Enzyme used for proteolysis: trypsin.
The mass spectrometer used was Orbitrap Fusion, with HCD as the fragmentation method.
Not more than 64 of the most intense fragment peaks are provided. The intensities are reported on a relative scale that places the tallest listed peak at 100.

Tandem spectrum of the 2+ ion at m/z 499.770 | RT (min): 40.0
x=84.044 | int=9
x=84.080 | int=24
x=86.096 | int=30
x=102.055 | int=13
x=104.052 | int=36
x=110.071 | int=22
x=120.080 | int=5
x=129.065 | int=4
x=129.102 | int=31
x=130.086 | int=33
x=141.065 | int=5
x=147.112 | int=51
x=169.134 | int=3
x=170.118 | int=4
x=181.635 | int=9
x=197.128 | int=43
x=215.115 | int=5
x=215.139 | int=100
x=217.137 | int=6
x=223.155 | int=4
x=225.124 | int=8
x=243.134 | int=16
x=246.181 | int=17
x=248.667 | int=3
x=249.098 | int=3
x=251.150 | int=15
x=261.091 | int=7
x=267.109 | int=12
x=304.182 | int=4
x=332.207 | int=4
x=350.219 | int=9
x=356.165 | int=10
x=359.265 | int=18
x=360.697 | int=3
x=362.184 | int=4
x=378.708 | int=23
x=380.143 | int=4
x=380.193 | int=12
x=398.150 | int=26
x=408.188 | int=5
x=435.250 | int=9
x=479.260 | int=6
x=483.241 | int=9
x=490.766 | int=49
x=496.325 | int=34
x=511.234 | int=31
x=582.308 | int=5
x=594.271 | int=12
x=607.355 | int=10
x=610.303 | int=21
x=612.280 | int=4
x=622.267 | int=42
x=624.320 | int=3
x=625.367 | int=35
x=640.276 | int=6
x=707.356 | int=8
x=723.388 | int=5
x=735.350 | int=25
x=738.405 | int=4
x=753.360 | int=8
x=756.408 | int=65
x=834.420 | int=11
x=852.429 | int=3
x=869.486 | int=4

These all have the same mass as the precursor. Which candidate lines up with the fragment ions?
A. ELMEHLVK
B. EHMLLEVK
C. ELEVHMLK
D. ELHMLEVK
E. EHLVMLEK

A - ELMEHLVK. Count the b and y ions that match: 14 for A, 10 for B, 7 for C, 12 for D and 9 for E.

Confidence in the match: 0.99
Peak identities:
| m/z | ion |
|---|---|
| 84.044 | imm(E-H2O) |
| 84.080 | imm(K-NH3) |
| 86.096 | imm(L/I) |
| 102.055 | a_1 |
| 104.052 | imm(M) |
| 110.071 | imm(H) |
| 129.102 | y_1-H2O |
| 130.086 | y_1-NH3 |
| 147.112 | y_1 |
| 215.139 | a_2 |
| 223.155 | int HL-CO |
| 225.124 | b_2-H2O |
| 243.134 | b_2 |
| 246.181 | y_2 |
| 248.667 | y_4++ |
| 249.098 | int EH-H2O |
| 251.150 | int HL |
| 261.091 | int ME |
| 267.109 | int EH |
| 304.182 | y_5-H2O++ |
| 350.219 | int HLV |
| 356.165 | b_3-H2O |
| 359.265 | y_3 |
| 362.184 | int EHL-H2O |
| 378.708 | y_6++ |
| 380.193 | int EHL |
| 398.150 | int MEH |
| 435.250 | y_7++ |
| 479.260 | int EHLV |
| 490.766 | precursor-H2O++ |
| 496.325 | y_4 |
| 511.234 | int LMEH |
| 607.355 | y_5-H2O |
| 612.280 | a_5 |
| 622.267 | b_5-H2O |
| 625.367 | y_5 |
| 640.276 | b_5 |
| 735.350 | b_6-H2O |
| 738.405 | y_6-H2O |
| 753.360 | b_6 |
| 756.408 | y_6 |
| 834.420 | b_7-H2O |
| 852.429 | b_7 |
| 869.486 | y_7 |